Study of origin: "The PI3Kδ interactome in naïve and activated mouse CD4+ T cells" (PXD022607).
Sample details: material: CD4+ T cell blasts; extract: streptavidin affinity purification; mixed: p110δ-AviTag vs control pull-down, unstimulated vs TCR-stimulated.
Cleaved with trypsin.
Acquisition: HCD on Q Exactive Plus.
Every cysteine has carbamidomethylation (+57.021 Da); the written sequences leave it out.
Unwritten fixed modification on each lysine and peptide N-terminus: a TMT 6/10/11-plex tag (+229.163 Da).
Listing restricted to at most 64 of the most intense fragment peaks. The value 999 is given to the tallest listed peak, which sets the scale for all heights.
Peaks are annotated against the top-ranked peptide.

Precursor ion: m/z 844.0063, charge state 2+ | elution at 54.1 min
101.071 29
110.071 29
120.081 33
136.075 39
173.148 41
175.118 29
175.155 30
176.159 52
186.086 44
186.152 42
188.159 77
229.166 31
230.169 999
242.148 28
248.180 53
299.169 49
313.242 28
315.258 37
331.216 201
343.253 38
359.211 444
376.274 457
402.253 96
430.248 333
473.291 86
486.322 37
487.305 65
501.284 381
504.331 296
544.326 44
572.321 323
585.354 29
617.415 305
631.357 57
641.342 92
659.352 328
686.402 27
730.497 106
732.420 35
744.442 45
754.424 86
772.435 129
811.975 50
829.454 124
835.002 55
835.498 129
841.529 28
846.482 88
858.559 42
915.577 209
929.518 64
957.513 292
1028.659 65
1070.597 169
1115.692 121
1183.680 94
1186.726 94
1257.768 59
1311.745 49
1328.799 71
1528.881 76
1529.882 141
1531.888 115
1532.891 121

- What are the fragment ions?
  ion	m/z
y1 +K	376.274
y2 +Q	504.331
y3 +L	617.415
y4 +I	730.497
y5 +Q	858.559
y6 +G	915.577
y7 +L	1028.659
y8 +S	1115.692
y9 +A	1186.726
y10 +A	1257.768
y11 +A	1328.799
b1 +E	359.211
b2 +A	430.248
b3 +A	501.284
b4 +A	572.321
b5 +S	659.352
b6 +L	772.435
b7 +G	829.454
b8 +Q	957.513
b9 +I	1070.597
b10 +L	1183.680
b11 +Q	1311.745
y2-H2O	486.322
y2-NH3	487.305
y5-NH3	841.529
y9-NH3++	585.354
b5-H2O	641.342
b6-H2O	754.424
a1	331.216
a2	402.253
a3	473.291
a4	544.326
a5	631.357
a6	744.442
a8	929.518
precursor-H2O++	835.002
precursor-NH3++	835.498
internal GQ	186.086
internal QI	242.148
internal LGQ	299.169
immonium Q	101.071
whole tag	230.169

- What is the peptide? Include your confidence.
  EAAASLGQILQK
Estimated confidence: very high, 99%
Could also be: nothing close